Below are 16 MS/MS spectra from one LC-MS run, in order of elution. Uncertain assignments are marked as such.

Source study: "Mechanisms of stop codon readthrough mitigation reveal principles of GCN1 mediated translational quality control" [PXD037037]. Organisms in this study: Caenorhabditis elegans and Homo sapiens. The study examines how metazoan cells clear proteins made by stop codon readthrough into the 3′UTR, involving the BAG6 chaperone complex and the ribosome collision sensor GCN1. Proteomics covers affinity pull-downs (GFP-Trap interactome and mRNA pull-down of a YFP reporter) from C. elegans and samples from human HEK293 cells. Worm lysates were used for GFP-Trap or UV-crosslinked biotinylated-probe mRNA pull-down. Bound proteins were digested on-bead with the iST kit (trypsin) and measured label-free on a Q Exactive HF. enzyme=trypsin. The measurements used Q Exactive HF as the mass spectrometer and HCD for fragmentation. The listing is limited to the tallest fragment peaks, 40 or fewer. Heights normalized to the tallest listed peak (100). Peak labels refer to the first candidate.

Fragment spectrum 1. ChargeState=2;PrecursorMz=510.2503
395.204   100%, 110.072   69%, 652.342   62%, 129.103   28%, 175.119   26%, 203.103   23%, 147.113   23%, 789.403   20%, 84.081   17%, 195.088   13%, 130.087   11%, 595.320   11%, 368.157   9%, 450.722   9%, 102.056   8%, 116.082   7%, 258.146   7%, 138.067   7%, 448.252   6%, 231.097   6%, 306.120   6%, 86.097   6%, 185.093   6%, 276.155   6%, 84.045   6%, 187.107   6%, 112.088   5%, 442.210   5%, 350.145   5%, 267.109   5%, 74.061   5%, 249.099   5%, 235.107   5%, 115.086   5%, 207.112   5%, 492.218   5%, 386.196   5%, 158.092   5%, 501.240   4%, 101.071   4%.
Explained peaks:
mz,ion
74.06,a1
84.05,E-H2O immonium
102.06,E immonium
110.07,H immonium
112.09,R-NH3 immonium
158.09,y1-NH3
175.12,y1
195.09,internal HG
203.10,a2
207.11,internal FS-CO
231.10,b2
235.11,internal FS
249.10,internal EH-H2O
267.11,internal EH
350.15,b3-H2O
368.16,b3
386.20,y6-H2O 2+
395.20,y6 2+
448.25,y3
450.72,y7-H2O 2+
501.24,p-H2O 2+
595.32,y4
652.34,y5
789.40,y6
Potential peptides:
* TEHGFSK[Carboxymethyl]R, fair

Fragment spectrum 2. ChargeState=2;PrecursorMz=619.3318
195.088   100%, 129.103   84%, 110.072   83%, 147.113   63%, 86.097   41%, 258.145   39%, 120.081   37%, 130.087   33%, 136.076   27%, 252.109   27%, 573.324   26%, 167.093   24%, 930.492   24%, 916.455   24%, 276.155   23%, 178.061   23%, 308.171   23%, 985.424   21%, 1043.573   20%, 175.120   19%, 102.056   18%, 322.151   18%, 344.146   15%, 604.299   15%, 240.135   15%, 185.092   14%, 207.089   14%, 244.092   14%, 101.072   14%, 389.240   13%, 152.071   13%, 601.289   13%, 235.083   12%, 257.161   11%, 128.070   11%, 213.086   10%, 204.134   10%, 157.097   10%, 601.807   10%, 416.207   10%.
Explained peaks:
mz,ion
86.10,L/I immonium
102.06,E immonium
110.07,H immonium
129.10,y1-H2O
130.09,y1-NH3
147.11,y1
157.10,internal PS-CO
167.09,a2
185.09,internal PS
195.09,b2
258.15,y2-H2O
276.16,y2
308.17,b3
389.24,y3
416.21,b8-H2O 2+
573.32,y5
930.49,y8
1043.57,y9
Potential peptides:
* GHLGK[Carboxymethyl]NPSLEK, fair

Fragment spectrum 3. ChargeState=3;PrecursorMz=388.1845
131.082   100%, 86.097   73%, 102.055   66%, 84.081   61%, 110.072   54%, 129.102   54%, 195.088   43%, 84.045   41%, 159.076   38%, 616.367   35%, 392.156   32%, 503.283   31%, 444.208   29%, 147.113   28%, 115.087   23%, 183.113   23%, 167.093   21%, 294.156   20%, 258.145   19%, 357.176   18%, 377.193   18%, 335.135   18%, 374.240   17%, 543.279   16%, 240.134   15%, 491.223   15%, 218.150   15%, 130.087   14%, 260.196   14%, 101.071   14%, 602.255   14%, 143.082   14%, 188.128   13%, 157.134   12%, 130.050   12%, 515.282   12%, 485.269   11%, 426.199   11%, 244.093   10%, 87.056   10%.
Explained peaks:
mz,ion
84.05,E-H2O immonium
84.08,K-NH3 immonium
102.06,E immonium
110.07,H immonium
240.13,b2-H2O
258.15,b2
335.14,y2
377.19,b7-H2O 2+
392.16,y3
426.20,b4-H2O
444.21,b4
491.22,y4
515.28,a5
543.28,b5
602.26,y5-H2O
Potential peptides:
* KEGEVEVGH[Oxidation]Y, fair

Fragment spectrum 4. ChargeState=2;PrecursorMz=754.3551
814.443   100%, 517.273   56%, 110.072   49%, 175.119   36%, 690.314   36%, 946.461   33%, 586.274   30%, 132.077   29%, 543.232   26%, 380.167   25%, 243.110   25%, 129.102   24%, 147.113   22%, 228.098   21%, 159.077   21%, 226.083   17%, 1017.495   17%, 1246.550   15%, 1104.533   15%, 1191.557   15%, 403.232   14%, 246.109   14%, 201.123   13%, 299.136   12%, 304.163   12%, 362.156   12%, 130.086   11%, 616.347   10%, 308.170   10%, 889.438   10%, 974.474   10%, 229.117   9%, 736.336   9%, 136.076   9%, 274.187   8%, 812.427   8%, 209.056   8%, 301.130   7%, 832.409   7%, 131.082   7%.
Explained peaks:
mz,ion
131.08,a2
159.08,b2
175.12,y1
228.10,b3-H2O
243.11,internal AGGG
246.11,b3
274.19,y2
299.14,b4-H2O
403.23,y3
832.41,y8
889.44,y9
946.46,y10
1017.50,y11
1104.53,y12
1191.56,y13
Potential peptides:
* SASASSAGGGGLSDEVR, firm

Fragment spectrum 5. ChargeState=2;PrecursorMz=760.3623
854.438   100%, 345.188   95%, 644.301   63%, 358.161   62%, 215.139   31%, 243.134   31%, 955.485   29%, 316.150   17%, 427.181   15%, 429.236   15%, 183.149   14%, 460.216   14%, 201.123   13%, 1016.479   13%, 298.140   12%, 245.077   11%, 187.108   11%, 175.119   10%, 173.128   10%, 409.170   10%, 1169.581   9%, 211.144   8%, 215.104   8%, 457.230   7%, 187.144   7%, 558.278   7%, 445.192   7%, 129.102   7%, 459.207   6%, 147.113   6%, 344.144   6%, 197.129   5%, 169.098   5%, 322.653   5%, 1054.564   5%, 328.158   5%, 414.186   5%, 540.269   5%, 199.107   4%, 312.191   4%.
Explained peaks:
mz,ion
173.13,a2
175.12,y1
201.12,b2
298.14,b3-H2O
316.15,b3
460.22,y7 2+
1016.48,y8
Potential peptides:
* TVN[Deamidated]STPWTVQDDR, tentative

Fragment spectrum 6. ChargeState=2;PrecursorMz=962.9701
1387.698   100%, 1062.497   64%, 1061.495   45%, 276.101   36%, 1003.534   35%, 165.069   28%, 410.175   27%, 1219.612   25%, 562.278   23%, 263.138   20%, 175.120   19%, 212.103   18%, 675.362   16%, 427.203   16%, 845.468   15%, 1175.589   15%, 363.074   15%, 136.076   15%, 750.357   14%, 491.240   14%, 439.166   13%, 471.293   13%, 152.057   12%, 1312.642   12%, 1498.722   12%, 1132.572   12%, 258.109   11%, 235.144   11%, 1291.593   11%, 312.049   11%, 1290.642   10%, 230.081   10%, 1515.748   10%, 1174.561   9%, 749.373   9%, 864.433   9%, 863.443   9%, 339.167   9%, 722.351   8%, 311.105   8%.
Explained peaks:
mz,ion
175.12,y1
258.11,b2
339.17,b3-H2O
750.36,b6
863.44,b7
1061.50,y9
1062.50,y9 isotope
Potential peptides:
* EQVQQHIPESAEELMR selected as M+1, fair

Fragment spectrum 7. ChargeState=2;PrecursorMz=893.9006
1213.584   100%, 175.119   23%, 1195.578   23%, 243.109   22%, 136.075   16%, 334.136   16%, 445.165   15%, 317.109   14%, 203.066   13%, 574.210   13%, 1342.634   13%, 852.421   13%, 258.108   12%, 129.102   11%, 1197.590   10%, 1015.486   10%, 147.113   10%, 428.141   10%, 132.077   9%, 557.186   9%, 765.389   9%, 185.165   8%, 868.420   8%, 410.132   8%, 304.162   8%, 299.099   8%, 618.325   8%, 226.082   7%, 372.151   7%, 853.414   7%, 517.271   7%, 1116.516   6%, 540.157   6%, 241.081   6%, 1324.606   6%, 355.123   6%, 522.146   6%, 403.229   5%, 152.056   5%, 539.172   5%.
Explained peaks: none
Potential peptides: no confident match

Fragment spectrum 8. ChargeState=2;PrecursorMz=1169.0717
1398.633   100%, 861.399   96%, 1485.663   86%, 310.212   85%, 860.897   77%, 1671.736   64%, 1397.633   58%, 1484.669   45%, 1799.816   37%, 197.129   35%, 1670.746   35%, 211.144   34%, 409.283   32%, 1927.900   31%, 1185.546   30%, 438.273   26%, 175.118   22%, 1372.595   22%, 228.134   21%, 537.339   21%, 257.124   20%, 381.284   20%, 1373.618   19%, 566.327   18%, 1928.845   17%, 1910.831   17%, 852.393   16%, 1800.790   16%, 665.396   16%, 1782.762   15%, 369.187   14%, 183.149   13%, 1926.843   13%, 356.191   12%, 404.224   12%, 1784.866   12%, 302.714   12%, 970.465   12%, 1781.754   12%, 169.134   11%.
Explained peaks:
mz,ion
169.13,a2
175.12,y1
197.13,b2
310.21,b3
356.19,internal VQQ
381.28,a4
404.22,y3
409.28,b4
438.27,internal PLVQ
537.34,b5
566.33,internal PLVQQ
665.40,b6
970.47,y8
1185.55,y10
1397.63,y12
1398.63,y12 isotope
1484.67,y13
1485.66,y13 isotope
1670.75,y14
1671.74,y14 isotope
1781.75,y15-NH3
1782.76,y15-NH3 isotope
1926.84,y16
Potential peptides:
* VPLVQQWSPDTNSSYTQTQR selected as M+2, firm

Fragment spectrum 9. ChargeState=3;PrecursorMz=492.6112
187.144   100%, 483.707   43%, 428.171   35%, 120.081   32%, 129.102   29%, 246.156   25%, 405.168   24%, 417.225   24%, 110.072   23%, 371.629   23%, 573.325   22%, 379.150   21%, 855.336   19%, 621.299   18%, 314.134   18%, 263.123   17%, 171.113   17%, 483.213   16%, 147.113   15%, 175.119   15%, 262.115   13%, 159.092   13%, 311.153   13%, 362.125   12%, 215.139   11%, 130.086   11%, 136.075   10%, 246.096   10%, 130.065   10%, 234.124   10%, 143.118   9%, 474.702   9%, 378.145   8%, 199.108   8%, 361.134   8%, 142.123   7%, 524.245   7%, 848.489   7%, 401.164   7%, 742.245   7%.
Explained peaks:
mz,ion
120.08,F immonium
129.10,y1-H2O
130.09,y1-NH3
147.11,y1
187.14,a2
215.14,b2
314.13,internal PTD
573.33,y5
848.49,y7
Potential peptides:
* TIPTDVFKPLTDK selected as M+1, fair

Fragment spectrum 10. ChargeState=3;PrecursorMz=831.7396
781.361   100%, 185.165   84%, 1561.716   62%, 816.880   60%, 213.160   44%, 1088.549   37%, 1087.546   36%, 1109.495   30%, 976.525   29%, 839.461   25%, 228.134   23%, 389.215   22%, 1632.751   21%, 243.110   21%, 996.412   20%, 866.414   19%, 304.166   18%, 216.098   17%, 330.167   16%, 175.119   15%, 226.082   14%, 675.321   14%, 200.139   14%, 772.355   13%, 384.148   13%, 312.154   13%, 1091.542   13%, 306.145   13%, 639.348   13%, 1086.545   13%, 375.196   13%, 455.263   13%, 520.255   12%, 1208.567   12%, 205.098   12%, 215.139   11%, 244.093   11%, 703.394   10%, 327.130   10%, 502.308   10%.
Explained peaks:
mz,ion
175.12,y1
185.17,a2
205.10,internal GF
213.16,b2
215.14,internal LT
216.10,internal NT
226.08,internal EN-H2O
244.09,internal EN
304.17,internal GFV
306.15,internal TGF
639.35,y5
675.32,y11 2+
772.36,y13-H2O 2+
781.36,y13 2+
816.88,y14 2+
839.46,y7
866.41,y15 2+
976.53,y8
1091.54,y9
1561.72,y13
1632.75,y14
Potential peptides:
* LVENTGFVAPDEEDHSLTYSIR selected as M+1, good

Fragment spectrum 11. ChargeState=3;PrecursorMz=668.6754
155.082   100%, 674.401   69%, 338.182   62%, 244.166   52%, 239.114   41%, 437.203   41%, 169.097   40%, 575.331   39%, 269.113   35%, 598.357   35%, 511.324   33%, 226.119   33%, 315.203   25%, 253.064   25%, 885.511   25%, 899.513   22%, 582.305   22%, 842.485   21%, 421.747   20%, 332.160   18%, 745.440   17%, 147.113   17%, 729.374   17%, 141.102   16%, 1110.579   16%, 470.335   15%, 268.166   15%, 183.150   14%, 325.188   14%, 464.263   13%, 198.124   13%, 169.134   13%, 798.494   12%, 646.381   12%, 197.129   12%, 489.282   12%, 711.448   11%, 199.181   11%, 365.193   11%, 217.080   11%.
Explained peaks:
mz,ion
147.11,y1
239.11,b2
244.17,y2
268.17,internal PVA
315.20,y3
338.18,b3
365.19,b6 2+
511.32,y5
582.31,b5
598.36,y6
711.45,y7
729.37,b6
885.51,y9
Potential peptides:
* THVPFFSSSESSLSPVAPK, firm

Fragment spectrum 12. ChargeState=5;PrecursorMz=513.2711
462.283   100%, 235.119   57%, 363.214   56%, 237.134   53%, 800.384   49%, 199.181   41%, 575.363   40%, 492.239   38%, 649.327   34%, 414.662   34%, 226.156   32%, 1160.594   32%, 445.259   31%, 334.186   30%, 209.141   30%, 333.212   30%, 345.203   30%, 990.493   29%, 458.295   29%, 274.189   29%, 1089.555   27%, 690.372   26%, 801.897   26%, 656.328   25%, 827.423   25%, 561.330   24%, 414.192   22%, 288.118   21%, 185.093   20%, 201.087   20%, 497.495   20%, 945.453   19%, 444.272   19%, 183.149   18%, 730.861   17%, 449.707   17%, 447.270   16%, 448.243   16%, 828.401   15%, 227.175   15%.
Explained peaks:
mz,ion
185.09,internal PS
201.09,internal AE
209.14,internal HV-CO
226.16,b2
235.12,internal PH
237.13,internal HV
288.12,internal SAE
333.21,y3
334.19,internal PHV
345.20,b3-H2O
363.21,b3
444.27,b4-H2O
445.26,b4-NH3
447.27,internal PHVL
448.24,y4
462.28,b4
561.33,y5
575.36,b5
649.33,y11 2+
690.37,y6
730.86,y12 2+
801.90,y14 2+
827.42,y7
945.45,y17 2+
990.49,y8
1089.56,y9
1160.59,y10
Potential peptides:
* KPHVLPSAEAAYHAVYHELDSVK selected as M+1, firm

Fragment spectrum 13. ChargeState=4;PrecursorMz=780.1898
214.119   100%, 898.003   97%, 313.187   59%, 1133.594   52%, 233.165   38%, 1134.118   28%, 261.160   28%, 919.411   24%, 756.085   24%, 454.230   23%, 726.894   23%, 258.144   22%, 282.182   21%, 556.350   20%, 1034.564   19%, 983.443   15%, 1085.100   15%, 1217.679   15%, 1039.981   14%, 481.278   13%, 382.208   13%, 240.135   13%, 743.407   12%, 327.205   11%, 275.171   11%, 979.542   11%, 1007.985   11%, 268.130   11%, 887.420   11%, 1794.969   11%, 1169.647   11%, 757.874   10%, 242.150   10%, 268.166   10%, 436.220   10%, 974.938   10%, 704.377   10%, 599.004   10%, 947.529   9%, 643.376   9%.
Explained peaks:
mz,ion
214.12,b2
240.14,internal APA
242.15,internal QL
258.14,y2-NH3
268.17,internal VAP
275.17,y2
282.18,internal PAI
313.19,b3
327.21,internal NVL
454.23,internal PAPTS
556.35,y5
599.00,y16 3+
643.38,y6
743.41,y13 2+
756.09,y21 3+
898.00,y16 2+
947.53,y17 2+
979.54,y9
1034.56,y19 2+
1085.10,y20 2+
1217.68,y23 2+
1794.97,y16
Potential peptides:
* VNVLSVAPAPTSSVPVIHQQLHQASPAIQK selected as M+1, good

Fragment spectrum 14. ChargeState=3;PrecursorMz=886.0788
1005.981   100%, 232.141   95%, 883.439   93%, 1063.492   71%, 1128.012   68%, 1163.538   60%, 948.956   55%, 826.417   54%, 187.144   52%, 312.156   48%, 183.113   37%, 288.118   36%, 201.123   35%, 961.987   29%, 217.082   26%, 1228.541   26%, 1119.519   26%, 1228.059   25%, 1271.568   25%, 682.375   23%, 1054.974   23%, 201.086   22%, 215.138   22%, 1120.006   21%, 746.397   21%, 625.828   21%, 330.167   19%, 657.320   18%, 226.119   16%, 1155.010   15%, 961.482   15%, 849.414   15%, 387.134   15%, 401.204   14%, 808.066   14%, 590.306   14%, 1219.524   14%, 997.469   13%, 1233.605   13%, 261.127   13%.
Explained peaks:
mz,ion
183.11,b2-H2O
201.09,internal EA
201.12,b2
217.08,internal SE
232.14,y2
288.12,internal SEA
312.16,b3-H2O
330.17,b3
401.20,b4
590.31,y10 2+
625.83,y11 2+
682.38,y12 2+
746.40,y13 2+
826.42,y14 2+
883.44,y15 2+
948.96,y16 2+
997.47,y17-NH3 2+
1005.98,y17 2+
1054.97,y18-NH3 2+
1063.49,y18 2+
1128.01,y19 2+
1163.54,y20 2+
1228.06,y21 2+
1271.57,y22 2+
Potential peptides:
* LSEAEDNMNC[Carbamidomethyl]QLAETVVTFRDGR selected as M+1, firm

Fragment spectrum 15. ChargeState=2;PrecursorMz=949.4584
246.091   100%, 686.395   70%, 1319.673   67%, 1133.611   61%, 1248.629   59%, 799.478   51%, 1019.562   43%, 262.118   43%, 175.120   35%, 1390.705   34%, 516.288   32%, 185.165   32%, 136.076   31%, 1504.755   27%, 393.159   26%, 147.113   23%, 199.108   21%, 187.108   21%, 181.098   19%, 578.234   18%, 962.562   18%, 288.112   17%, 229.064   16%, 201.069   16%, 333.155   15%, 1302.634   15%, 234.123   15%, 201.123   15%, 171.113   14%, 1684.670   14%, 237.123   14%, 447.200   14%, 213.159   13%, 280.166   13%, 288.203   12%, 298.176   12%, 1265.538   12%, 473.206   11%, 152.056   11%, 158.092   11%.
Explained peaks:
mz,ion
136.08,Y immonium
158.09,y1-NH3
171.11,internal LG
175.12,y1
229.06,b2-NH3
234.12,internal NF-CO
246.09,b2
262.12,internal NF
288.20,y2
333.16,internal FNA
393.16,b3
447.20,internal NFNA
516.29,y4
578.23,b5
686.40,y6
799.48,y7
1019.56,y9
1133.61,y10
1248.63,y11
1302.63,y12-NH3
1319.67,y12
1390.71,y13
1504.76,y14
Potential peptides:
* MNFNAADNGYLGLNNLR selected as M+1, firm

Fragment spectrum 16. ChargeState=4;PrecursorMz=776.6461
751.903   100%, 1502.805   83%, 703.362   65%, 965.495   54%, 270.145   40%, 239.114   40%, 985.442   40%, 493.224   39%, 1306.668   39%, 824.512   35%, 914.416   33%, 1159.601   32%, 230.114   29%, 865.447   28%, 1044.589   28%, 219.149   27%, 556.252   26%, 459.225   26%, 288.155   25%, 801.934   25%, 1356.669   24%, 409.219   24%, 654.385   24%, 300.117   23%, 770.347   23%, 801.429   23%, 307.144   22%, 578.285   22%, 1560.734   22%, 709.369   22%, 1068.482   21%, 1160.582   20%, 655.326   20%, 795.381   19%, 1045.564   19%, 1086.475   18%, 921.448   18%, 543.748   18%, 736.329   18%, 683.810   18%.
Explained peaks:
mz,ion
230.11,internal TQ
239.11,b2
270.15,internal TSV-H2O
288.16,internal TSV
409.22,b4
459.23,internal PVFD
493.22,b10 2+
543.75,b11 2+
556.25,b5
654.39,y6
655.33,b6
751.90,y14 2+
770.35,b7
801.43,y15 2+
801.93,y15 2+ isotope
824.51,y8
914.42,b9
921.45,b10-CH4SO
985.44,b10
1044.59,y10
1068.48,b11-H2O
1086.48,b11
1159.60,y11
1306.67,y12
1502.81,y14
Potential peptides:
* THGLM[Oxidation]VDSGATQTSVVPVFDGYAVTHAVVK selected as M+1, firm